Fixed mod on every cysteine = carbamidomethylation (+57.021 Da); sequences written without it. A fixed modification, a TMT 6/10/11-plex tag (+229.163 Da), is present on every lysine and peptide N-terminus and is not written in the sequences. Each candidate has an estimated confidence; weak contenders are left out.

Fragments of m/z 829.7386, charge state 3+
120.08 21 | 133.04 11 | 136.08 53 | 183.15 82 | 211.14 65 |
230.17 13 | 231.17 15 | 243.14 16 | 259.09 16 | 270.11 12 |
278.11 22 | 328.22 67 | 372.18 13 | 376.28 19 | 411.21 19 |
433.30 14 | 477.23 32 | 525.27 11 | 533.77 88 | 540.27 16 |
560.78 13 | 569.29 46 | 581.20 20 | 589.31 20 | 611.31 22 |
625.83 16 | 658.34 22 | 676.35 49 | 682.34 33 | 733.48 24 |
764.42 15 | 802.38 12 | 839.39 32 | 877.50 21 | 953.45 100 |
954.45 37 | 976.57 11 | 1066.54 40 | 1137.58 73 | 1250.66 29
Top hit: GGTGSSYNLAIEEACTFGDPIV (90%)
Modifications: only the fixed ones | Molecular formula: C105[13C]4H168N25[15N]O38S | Monoisotopic mass: 2486.1838 Da | Error: +4.1 ppm | From protein: Cathepsin Z (Ctsz, Q9R1T3) | Location: 285-306 | Species: Rattus norvegicus | Order not shown by the fragments: G1-S5, Y7-N8, E12-D19, I21-V22
Assignments:
120.08 21 <F immonium> | 133.04 11 <C(cam) immonium> | 136.08 53 <Y immonium> | 183.15 82 <int PI-CO> | 211.14 65 <int PI> |
230.17 13 <intact tag> | 231.17 15 <y2> | 243.14 16 <int IE> | 259.09 16 <int EE> | 270.11 12 <int GDP> |
278.11 22 <int YN> | 328.22 67 <y3> | 372.18 13 <int IEE> | 376.28 19 <unknown> | 411.21 19 <unknown> |
433.30 14 <unknown> | 477.23 32 <unknown> | 525.27 11 <unknown> | 533.77 88 <unknown> | 540.27 16 <unknown> |
560.78 13 <unknown> | 569.29 46 <unknown> | 581.20 20 <unknown> | 589.31 20 <b5> | 611.31 22 <unknown> |
625.83 16 <unknown> | 658.34 22 <b6-H2O> | 676.35 49 <b6> | 682.34 33 <unknown> | 733.48 24 <unknown> |
764.42 15 <unknown> | 802.38 12 <unknown> | 839.39 32 <unknown> | 877.50 21 <unknown> | 953.45 100 <b8> |
954.45 37 <unknown> | 976.57 11 <unknown> | 1066.54 40 <b9> | 1137.58 73 <b10> | 1250.66 29 <b11>

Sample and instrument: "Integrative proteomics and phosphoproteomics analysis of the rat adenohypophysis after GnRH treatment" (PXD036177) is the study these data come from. Taxonomy: Rattus norvegicus. Sample conditions: material: adenohypophysis; multiplexed conditions: negative control and GnRH (gonadorelin) treated. Cleavage enzyme: trypsin. How were the spectra acquired? On Q Exactive HF, using HCD.